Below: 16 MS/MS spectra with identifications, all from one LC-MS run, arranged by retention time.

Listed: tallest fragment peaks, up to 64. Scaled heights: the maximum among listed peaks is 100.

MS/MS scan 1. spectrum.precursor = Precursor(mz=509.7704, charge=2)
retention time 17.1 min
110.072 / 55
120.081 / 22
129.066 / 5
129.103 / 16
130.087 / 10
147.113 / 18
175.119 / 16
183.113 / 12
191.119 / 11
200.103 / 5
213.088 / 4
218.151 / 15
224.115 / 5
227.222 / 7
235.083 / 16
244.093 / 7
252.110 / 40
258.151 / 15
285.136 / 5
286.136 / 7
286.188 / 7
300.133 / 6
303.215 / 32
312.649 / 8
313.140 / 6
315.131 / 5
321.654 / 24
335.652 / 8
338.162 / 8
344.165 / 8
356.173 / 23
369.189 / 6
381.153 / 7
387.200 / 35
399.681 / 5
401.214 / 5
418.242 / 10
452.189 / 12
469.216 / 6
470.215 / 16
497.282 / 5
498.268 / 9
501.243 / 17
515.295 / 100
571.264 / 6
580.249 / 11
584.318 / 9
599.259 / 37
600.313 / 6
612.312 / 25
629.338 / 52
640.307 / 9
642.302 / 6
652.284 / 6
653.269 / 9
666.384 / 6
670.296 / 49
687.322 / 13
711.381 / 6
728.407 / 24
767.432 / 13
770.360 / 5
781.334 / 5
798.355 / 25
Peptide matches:
1) NHTAYTIAK [98%]
Explained peaks:
110.072 imm(H)
670.296 b6-H2O
252.110 b2
147.113 y1
129.103 y1-H2O
235.083 b2-NH3
218.151 y2
767.432 y7
130.087 y1-NH3
335.652 b6-H2O^2
666.384 y6
224.115 a2
Further peaks fit a co-eluting peptide: AFHNEAQVNPDRK (3+, m/z 509.26): y2 303.215, b3 356.173, y3 418.242, b4 470.215, y4 515.295, b5 599.259, y5 629.338, y6 728.407, b7 798.355

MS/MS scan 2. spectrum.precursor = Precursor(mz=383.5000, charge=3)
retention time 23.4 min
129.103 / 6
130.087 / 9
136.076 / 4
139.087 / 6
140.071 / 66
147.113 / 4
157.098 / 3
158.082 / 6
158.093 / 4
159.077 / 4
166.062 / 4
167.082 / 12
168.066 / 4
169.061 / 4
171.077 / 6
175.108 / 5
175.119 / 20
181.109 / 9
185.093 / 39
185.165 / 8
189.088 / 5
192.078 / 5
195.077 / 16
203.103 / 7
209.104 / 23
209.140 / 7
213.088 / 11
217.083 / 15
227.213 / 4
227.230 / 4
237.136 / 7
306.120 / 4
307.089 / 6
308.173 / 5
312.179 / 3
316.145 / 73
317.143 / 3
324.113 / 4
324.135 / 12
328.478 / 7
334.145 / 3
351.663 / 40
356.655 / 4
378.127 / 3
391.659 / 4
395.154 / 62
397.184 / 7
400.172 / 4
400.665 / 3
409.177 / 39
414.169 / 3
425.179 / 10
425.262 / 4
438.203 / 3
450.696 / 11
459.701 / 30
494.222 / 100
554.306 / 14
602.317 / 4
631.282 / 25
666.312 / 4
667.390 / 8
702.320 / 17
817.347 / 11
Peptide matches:
1) ETTDAHVAC[+45.9877]R [90%]
Explained peaks:
494.222 y4
316.145 y5^2
395.154 y3
351.663 y6^2
409.177 y7^2
459.701 y8^2
631.282 y5
209.104 internal-AH
175.119 y1
702.320 y6
217.083 internal-TD
817.347 y7
450.696 y8-H2O^2
213.088 b2-H2O
425.179 internal-TDAH
181.109 internal-AH-CO
237.136 internal-HV
209.140 internal-HV-CO
203.103 a2
307.089 y2-NH3
189.088 internal-TD-CO
308.173 internal-AHV
400.172 y7-H2O^2
158.093 y1-NH3
324.113 y2
378.127 y3-NH3
400.665 y7-NH3^2

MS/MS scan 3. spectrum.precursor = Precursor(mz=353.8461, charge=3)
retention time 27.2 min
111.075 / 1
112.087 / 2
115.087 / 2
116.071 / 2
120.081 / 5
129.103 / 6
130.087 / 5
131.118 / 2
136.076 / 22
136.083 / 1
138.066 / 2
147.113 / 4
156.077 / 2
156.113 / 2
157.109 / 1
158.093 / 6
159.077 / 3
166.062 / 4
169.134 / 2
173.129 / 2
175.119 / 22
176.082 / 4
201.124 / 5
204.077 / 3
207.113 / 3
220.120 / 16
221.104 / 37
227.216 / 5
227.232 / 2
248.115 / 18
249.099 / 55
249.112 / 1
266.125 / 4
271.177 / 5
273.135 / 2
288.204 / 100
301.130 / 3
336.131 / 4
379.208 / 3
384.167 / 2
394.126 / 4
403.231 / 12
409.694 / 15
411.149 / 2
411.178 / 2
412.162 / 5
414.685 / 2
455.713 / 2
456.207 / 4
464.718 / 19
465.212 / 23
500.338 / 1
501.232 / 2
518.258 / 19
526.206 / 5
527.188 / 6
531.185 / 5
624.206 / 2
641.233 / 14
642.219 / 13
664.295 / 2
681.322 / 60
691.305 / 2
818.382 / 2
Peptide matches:
1) IQHYDDLR [99%]
Explained peaks:
288.204 y2
681.322 y5
465.212 y7-NH3^2
136.076 imm(Y)
175.119 y1
464.718 y7-H2O^2
518.258 y4
409.694 y6^2
403.231 y3
158.093 y1-NH3
531.185 internal-HYDD
271.177 y2-NH3
394.126 internal-YDD
266.125 internal-QH
379.208 b3
301.130 internal-HY
112.087 imm(R-NH3)
273.135 internal-HY-CO
818.382 y6
501.232 y4-NH3
664.295 y5-NH3
157.109 y1-H2O

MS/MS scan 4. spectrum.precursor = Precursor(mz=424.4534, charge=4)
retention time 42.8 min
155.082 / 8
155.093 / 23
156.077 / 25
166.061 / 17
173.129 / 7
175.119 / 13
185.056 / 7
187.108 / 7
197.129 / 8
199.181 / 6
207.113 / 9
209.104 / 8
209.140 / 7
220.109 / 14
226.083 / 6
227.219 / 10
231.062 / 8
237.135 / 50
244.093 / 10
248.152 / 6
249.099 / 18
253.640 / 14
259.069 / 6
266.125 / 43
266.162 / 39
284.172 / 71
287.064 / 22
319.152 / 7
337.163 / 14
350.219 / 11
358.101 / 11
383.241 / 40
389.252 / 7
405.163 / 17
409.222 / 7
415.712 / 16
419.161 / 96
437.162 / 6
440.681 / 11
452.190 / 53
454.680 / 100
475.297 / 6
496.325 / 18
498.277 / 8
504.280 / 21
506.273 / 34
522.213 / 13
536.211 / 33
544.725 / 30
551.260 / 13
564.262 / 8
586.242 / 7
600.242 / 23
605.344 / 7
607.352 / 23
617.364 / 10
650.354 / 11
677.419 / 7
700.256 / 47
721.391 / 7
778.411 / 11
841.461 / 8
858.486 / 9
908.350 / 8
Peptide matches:
1) HQADVC[+45.9877]HAYQIVHK [90%]
Explained peaks:
454.680 b8^2
419.161 b7^2
284.172 y2
452.190 b4
237.135 internal-VH
700.256 b6
266.125 b2
383.241 y3
266.162 y2-H2O
536.211 b9^2
600.242 b10^2
607.352 y5-NH3
287.064 internal-C[+45.9877]H
504.280 internal-YQIV
249.099 b2-NH3
496.325 y4
337.163 b3
551.260 b5
358.101 internal-C[+45.9877]HA
350.219 internal-IVH
858.486 y7
908.350 b8
564.262 y9-NH3^2
841.461 y7-NH3
209.104 internal-HA
498.277 y8^2
209.140 internal-VH-CO
319.152 b3-H2O
259.069 internal-C[+45.9877]H-CO

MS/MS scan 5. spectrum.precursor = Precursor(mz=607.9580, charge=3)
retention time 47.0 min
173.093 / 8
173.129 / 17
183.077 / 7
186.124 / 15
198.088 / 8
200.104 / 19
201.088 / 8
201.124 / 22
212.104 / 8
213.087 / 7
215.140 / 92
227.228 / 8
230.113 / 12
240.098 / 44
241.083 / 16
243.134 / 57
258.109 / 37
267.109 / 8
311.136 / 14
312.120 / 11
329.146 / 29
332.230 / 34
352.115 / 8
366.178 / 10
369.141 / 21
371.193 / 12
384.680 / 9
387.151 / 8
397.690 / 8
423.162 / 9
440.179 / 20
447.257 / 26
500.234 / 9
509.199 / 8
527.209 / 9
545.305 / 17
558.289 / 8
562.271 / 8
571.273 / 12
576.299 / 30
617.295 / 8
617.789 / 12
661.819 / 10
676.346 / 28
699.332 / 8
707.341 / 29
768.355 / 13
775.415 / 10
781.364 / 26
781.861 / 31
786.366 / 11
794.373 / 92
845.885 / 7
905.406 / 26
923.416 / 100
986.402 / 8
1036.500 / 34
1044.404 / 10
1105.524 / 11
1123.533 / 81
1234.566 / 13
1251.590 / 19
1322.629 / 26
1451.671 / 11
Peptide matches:
1) IEQEAQSLESMEDGKK [99%]
Explained peaks:
923.416 y8
215.140 a2
794.373 y7
1123.533 y10
243.134 b2
240.098 internal-EQ-H2O
258.109 internal-EQ
332.230 y3
1036.500 y9
781.861 y14-NH3^2
576.299 y5
707.341 y6
329.146 internal-QEA
905.406 y8-H2O
447.257 y4
781.364 y14-H2O^2
1322.629 y12
201.124 internal-SL
369.141 internal-EQE-H2O
200.104 internal-AQ
1251.590 y11
173.129 internal-SL-CO
186.124 internal-GK
311.136 internal-QEA-H2O
768.355 b7-H2O
1234.566 y11-NH3
571.273 b5
230.113 internal-EQ-CO
617.789 y11-NH3^2
371.193 b3
1451.671 y13
786.366 b7
1105.524 y10-H2O
661.819 y12^2
500.234 b4
562.271 y10^2
558.289 y5-H2O
617.295 y11-H2O^2
387.151 internal-EQE
699.332 b6
201.088 internal-EA
397.690 y7^2
173.093 internal-EA-CO
183.077 internal-EA-H2O
845.885 y15-H2O^2

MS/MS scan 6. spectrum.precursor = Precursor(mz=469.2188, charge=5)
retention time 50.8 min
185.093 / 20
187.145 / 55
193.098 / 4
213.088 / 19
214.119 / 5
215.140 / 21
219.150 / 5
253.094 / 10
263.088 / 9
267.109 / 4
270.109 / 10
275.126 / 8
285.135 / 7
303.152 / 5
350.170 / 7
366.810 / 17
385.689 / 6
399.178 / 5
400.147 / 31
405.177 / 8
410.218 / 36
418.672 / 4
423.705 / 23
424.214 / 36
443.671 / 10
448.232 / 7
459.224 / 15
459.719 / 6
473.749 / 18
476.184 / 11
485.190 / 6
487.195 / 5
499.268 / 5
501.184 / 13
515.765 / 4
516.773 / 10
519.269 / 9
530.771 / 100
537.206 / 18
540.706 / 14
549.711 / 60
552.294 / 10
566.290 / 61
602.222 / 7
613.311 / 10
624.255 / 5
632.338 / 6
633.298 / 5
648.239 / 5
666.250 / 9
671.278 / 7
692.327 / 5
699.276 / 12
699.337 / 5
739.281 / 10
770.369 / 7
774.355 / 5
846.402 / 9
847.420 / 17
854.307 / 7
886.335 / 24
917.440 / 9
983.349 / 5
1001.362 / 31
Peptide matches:
1) TLFHNPHVNALPDGYEHHDE [99%]
Explained peaks:
530.771 b9^2
566.290 b10^2
549.711 y9^2
187.145 a2
424.214 b7^2
1001.362 y8
400.147 y3
886.335 y7
215.140 b2
185.093 internal-PD-CO
213.088 internal-PD
473.749 b8^2
537.206 y4
366.810 y9^3
847.420 b7
540.706 y9-H2O^2
501.184 y8^2
699.276 internal-PDGYEH
443.671 y7^2
613.311 b5
253.094 internal-HD
270.109 internal-PDG
263.088 y2
519.269 internal-PHVNA
666.250 y5
275.126 internal-HH
285.135 internal-FH
448.232 internal-NPHV
214.119 internal-VN
487.195 internal-GYEH
648.239 y5-H2O
499.268 b4
983.349 y8-H2O
399.178 internal-FHN
267.109 internal-EH

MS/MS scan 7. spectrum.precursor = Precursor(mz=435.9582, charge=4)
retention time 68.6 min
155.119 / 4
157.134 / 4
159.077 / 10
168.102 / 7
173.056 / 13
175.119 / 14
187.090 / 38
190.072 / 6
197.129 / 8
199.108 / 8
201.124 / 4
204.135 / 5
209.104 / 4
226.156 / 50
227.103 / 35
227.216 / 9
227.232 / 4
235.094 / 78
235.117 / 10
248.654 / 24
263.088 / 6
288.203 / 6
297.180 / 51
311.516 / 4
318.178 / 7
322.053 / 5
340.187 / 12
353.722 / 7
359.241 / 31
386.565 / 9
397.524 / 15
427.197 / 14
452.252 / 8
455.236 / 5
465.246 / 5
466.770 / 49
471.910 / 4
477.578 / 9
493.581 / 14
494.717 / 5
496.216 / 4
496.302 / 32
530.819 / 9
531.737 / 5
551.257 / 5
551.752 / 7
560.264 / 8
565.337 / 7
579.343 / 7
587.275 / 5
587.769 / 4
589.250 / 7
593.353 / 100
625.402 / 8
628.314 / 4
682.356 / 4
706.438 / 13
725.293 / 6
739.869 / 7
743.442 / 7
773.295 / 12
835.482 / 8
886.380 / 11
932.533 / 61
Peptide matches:
1) C[+45.9877]LDGC[+45.9877]PKPEIPHAIR [90%]
Explained peaks:
593.353 y5
235.094 a2
932.533 y8
297.180 y5^2
226.156 internal-PK
466.770 y8^2
227.103 internal-PE
496.302 y4
359.241 y3
248.654 y4^2
493.581 y13^3
175.119 y1
173.056 internal-DG
706.438 y6
340.187 internal-PEI
235.117 internal-PH
386.565 y10^3
530.819 y9^2
835.482 y7
452.252 internal-PKPE
199.108 internal-PE-CO
353.722 y6^2
579.343 y10^2
739.869 y13^2
565.337 internal-PKPEI
288.203 y2
263.088 b2
455.236 y12^3
322.053 internal-DGC[+45.9877]
311.516 y8^3
682.356 y12^2
209.104 internal-HA

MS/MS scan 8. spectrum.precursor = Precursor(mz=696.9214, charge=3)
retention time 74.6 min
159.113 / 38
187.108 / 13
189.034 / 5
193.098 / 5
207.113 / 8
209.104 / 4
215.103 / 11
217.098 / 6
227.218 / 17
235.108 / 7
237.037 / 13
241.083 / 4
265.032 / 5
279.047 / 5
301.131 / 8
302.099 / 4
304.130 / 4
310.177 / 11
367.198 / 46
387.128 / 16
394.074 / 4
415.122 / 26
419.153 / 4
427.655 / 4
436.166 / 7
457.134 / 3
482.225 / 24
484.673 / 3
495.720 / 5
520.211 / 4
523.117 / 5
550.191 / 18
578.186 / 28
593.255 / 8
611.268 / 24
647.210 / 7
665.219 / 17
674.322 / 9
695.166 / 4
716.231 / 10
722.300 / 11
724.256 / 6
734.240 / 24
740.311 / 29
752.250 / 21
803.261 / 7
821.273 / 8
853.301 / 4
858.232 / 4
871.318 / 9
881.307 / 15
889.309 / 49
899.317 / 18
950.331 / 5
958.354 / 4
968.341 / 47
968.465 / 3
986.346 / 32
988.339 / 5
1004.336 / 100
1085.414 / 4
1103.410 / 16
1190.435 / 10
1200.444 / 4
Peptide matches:
1) GC[+45.9877]AHYSSFSVDC[+45.9877]EEDGYK [90%]
Explained peaks:
1004.336 y8
889.309 y7
968.341 b9-H2O
367.198 y3
159.113 internal-SV-CO
986.346 b9
740.311 y6
578.186 b5
415.122 b4
734.240 b7-H2O
611.268 y5
482.225 y4
752.250 b7
550.191 a5
899.317 b8
665.219 b6
1103.410 y9
387.128 a4
881.307 b8-H2O
187.108 internal-SV
237.037 internal-DC[+45.9877]-CO
310.177 y2
722.300 y6-H2O
215.103 internal-VD
1190.435 y10
871.318 a8
207.113 internal-SF-CO
593.255 y5-H2O
301.131 internal-HY
647.210 b6-H2O
235.108 internal-SF
217.098 internal-SF-H2O
724.256 a7
279.047 internal-C[+45.9877]E
265.032 internal-DC[+45.9877]
523.117 internal-DC[+45.9877]EE
1085.414 b10
1200.444 b11
394.074 internal-DC[+45.9877]E
209.104 internal-AH
302.099 internal-EDG
958.354 a9
484.673 b9-H2O^2

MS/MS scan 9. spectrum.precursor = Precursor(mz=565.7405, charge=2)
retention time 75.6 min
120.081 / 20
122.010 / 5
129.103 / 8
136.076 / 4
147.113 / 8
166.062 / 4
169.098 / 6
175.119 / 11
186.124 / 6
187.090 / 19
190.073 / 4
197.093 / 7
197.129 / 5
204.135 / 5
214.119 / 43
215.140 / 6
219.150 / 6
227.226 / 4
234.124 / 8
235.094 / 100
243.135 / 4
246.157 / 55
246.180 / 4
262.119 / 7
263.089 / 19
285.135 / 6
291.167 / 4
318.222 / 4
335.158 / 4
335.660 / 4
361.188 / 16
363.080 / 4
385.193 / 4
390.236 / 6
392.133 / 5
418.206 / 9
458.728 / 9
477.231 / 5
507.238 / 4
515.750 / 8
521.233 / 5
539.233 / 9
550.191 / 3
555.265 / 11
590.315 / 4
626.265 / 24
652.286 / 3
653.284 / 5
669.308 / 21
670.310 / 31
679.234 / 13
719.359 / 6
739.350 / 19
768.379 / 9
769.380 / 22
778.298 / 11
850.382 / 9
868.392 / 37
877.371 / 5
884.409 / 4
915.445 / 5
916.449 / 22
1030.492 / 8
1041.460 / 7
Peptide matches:
1) C[+45.9877]IELSC[+45.9877]GSVK [90%]
Explained peaks:
235.094 a2
868.392 y8
626.265 y6
739.350 y7
263.089 b2
850.382 y8-H2O
539.233 y5
147.113 y1
129.103 y1-H2O
390.236 y4
122.010 a1
392.133 b3
246.180 y2

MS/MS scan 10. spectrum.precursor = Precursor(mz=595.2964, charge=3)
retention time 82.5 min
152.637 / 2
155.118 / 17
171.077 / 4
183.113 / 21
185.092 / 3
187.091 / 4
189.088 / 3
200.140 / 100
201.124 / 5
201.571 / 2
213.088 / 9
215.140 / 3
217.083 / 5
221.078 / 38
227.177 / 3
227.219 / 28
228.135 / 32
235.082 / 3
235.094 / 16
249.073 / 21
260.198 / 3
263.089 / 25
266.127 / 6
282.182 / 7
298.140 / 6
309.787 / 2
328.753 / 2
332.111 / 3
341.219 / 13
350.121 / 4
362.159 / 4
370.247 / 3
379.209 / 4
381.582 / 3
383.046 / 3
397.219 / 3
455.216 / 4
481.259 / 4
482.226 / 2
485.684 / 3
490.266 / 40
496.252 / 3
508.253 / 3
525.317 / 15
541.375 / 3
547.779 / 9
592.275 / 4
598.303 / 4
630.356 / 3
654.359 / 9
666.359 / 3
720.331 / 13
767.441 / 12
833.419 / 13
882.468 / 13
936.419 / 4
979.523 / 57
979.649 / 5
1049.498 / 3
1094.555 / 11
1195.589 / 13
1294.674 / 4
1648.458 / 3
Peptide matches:
1) NLLC[+45.9877]VTDPDLEHQIK [90%]
Explained peaks:
200.140 a2
979.523 y8
490.266 y8^2
221.078 internal-C[+45.9877]V-CO
228.135 b2
263.089 internal-LC[+45.9877]
183.113 internal-VT-H2O
249.073 internal-C[+45.9877]V
235.094 internal-LC[+45.9877]-CO
525.317 y4
1195.589 y10
341.219 b3
720.331 internal-PDLEHQ
882.468 y7
767.441 y6
1094.555 y9
547.779 y9^2
213.088 internal-DP
654.359 y5
266.127 internal-HQ
201.124 internal-VT
217.083 internal-TD
598.303 y10^2
481.259 y8-H2O^2
592.275 internal-PDLEH
362.159 internal-LC[+45.9877]V
379.209 internal-HQI
455.216 internal-PDLE
350.121 internal-C[+45.9877]VT
1294.674 y11
370.247 y3-H2O
189.088 internal-TD-CO
185.092 internal-DP-CO
227.177 internal-LL
260.198 y2
332.111 internal-C[+45.9877]VT-H2O
508.253 internal-LEHQ

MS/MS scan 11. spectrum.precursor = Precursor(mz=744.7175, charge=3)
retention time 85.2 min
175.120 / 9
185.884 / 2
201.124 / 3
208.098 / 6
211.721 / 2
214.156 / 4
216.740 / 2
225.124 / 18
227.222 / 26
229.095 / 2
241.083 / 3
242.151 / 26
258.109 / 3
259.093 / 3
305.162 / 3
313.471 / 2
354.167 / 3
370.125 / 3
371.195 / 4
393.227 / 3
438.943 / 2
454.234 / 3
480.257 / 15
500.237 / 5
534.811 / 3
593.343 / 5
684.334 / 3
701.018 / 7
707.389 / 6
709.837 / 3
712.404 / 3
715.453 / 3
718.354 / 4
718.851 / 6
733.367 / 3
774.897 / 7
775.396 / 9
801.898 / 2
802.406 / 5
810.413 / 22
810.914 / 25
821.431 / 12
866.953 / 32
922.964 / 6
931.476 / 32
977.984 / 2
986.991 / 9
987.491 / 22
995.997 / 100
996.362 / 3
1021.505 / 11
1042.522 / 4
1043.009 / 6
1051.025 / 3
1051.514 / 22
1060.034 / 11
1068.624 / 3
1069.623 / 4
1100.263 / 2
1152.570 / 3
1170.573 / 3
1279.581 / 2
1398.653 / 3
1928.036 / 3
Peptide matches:
1) LQEEIALREEAENNLSAFR [99%]
Explained peaks:
995.997 y17^2
866.953 y15^2
931.476 y16^2
242.151 b2
810.914 y14^2 M+1
987.491 y17-NH3^2
1051.514 y18-NH3^2
810.413 y14^2
225.124 b2-NH3
480.257 y4
821.431 y7
1021.505 y9
1060.034 y18^2
986.991 y17-H2O^2
175.120 y1
775.396 y13^2 M+1
774.897 y13^2
707.389 y6
922.964 y16-NH3^2
718.851 y12^2 M+1
593.343 y5
500.237 b4
371.195 b3
214.156 a2
718.354 y12^2
305.162 y2-NH3
241.083 internal-EE-H2O
709.837 y12-NH3^2
258.109 internal-QE
259.093 internal-EE
1051.025 y18-H2O^2
201.124 internal-LS
393.227 y3
354.167 b3-NH3
801.898 y14-NH3^2
1279.581 y11
229.095 internal-NN

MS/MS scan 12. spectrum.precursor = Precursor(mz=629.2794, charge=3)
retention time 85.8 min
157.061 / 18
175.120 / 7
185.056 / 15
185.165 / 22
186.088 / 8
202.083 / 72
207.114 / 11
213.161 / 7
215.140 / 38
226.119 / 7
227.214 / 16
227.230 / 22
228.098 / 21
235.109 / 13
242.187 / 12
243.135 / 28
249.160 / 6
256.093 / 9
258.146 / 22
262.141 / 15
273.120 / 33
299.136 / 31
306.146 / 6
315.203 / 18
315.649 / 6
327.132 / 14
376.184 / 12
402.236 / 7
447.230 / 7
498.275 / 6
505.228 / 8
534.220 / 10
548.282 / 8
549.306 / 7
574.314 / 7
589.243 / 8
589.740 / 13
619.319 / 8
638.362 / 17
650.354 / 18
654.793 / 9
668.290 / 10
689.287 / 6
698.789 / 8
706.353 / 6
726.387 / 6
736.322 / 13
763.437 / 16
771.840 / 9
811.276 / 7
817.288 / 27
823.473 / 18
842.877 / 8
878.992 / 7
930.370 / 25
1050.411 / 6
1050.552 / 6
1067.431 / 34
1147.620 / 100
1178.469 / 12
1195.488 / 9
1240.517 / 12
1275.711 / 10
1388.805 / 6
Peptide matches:
1) SNAAAYLQHLC[+45.9877]YENDK [90%]
Explained peaks:
202.083 b2
1067.431 y8
273.120 b3
817.288 y6
930.370 y7
185.056 b2-NH3
262.141 y2
327.132 b4-NH3
736.322 y11^2
589.740 y9-NH3^2
376.184 y3
1178.469 y9-NH3
534.220 y8^2
668.290 y5
256.093 b3-NH3
771.840 y12^2
1195.488 y9
654.793 y10^2
505.228 y4
589.243 y9-H2O^2
842.877 y14^2
1050.411 y8-NH3
306.146 internal-AAY
Further peaks fit a co-eluting peptide: IETGVLKPGMVLTFSPAK (3+, m/z 630.03): b2 243.135, y3 315.203, y4 402.236, y5 549.306, y6 650.354, y7 763.437, y11 1147.620, y12 1275.711, y13 1388.805

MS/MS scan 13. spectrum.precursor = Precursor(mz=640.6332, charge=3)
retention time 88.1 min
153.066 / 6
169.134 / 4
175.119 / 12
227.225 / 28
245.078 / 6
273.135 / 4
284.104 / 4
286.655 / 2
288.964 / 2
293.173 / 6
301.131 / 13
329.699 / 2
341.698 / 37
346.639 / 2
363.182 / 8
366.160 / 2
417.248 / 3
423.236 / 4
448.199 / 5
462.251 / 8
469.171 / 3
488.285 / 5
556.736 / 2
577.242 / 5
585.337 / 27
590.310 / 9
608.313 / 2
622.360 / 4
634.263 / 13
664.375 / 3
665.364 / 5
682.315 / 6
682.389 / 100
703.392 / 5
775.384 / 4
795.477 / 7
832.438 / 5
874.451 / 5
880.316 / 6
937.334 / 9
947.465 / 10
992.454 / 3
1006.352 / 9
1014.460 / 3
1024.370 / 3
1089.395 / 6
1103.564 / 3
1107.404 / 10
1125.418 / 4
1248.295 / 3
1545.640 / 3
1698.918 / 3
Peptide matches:
1) YHFEGPC[+45.9877]GSTLPPALER [90%]
Explained peaks:
682.389 y6
341.698 y6^2
585.337 y5
634.263 b5
301.131 b2
175.119 y1
1107.404 b10-H2O
1006.352 b9-H2O
937.334 b8
795.477 y7
293.173 y5^2
880.316 b7
448.199 b3
577.242 b4
488.285 y4
665.364 y6-NH3
1125.418 b10
273.135 a2
664.375 y6-H2O
1024.370 b9
469.171 b8^2
417.248 y3
366.160 b6^2

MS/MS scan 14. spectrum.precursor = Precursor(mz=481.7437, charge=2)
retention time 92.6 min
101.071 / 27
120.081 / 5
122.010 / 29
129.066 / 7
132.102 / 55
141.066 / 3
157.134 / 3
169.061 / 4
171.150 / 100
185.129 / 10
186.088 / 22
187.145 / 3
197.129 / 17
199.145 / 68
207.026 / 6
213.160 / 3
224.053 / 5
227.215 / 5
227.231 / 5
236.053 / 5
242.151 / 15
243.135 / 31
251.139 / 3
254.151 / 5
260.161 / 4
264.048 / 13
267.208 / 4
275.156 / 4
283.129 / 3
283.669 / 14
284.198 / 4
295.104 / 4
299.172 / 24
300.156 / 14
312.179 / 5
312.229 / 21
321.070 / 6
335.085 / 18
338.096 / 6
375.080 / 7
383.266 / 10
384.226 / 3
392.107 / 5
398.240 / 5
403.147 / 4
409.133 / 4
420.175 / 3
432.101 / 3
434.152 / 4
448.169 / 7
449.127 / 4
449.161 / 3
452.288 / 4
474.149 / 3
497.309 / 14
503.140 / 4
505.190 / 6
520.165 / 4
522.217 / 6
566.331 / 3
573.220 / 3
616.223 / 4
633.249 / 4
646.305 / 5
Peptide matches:
1) VVIANC[+45.9877]GQL [90%]
Explained peaks:
171.150 a2
199.145 b2
132.102 y1
243.135 y2-NH3
101.071 imm(Q)
299.172 y3-H2O
186.088 internal-AN
312.229 b3
335.085 internal-ANC[+45.9877]
242.151 y2-H2O
497.309 b5
300.156 y3-NH3
264.048 internal-NC[+45.9877]
185.129 internal-IA
383.266 b4
448.169 y4-H2O
207.026 internal-C[+45.9877]G
321.070 internal-NC[+45.9877]G
392.107 internal-ANC[+45.9877]G
646.305 b6
236.053 internal-NC[+45.9877]-CO
398.240 internal-VIAN
260.161 y2
449.127 internal-NC[+45.9877]GQ
284.198 internal-VIA
157.134 internal-IA-CO
213.160 internal-VI

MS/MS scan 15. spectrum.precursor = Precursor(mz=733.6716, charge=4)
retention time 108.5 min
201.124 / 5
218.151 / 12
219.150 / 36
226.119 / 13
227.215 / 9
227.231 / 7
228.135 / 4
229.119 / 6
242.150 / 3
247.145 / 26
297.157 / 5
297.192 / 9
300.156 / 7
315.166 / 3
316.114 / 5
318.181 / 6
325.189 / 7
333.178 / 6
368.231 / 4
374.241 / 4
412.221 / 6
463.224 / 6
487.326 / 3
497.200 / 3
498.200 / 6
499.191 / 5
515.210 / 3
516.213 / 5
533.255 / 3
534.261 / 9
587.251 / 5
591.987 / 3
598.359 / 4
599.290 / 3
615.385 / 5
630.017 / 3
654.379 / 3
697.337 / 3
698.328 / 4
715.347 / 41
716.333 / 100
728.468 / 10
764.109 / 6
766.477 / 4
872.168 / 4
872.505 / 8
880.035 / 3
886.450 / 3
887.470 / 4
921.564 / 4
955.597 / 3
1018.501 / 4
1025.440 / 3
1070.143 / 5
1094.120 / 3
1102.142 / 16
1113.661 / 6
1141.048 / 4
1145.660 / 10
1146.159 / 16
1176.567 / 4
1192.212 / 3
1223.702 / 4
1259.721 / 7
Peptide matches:
1) VFAPAGVSPTVM(ox)NLHRGILNILQLNLK [90%]
Explained peaks:
219.150 a2
247.145 b2
1102.142 y19^2
1146.159 y20^2 M+1
226.119 internal-PAG
1145.660 y20^2
728.468 y6
872.505 y24^3 M+1
325.189 internal-PAGV
764.109 y20^3
412.221 internal-PAGVS
1113.661 y20-CH4SO^2
318.181 b3
615.385 y5
1070.143 y19-CH4SO^2
297.157 internal-APAG
872.168 y24^3
766.477 y13^2
374.241 y3
228.135 internal-AGV
598.359 y5-NH3
1223.702 y22^2
955.597 y8
654.379 y24^4
487.326 y4
880.035 y15^2
315.166 internal-AGVS

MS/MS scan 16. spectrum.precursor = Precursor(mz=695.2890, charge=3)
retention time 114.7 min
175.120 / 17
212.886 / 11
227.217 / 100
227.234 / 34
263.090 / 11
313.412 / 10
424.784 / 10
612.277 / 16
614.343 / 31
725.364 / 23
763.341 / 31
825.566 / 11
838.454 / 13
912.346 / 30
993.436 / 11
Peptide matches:
1) ERPGDGILC[+45.9877]NAC[+45.9877]C[+45.9877]PGWVR [90%]
Explained peaks:
614.343 y5
763.341 y6
912.346 y7
725.364 b7
175.120 y1
612.277 b6
838.454 b8
263.090 internal-LC[+45.9877]

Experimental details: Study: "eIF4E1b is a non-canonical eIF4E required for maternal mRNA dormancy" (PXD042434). Taxonomy: Danio rerio. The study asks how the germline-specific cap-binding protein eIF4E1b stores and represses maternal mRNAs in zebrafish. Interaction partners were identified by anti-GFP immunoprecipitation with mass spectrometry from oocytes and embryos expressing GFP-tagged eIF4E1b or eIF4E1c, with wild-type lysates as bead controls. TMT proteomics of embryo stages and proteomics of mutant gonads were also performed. Enzyme: trypsin. Tandem mass spectra were obtained by HCD.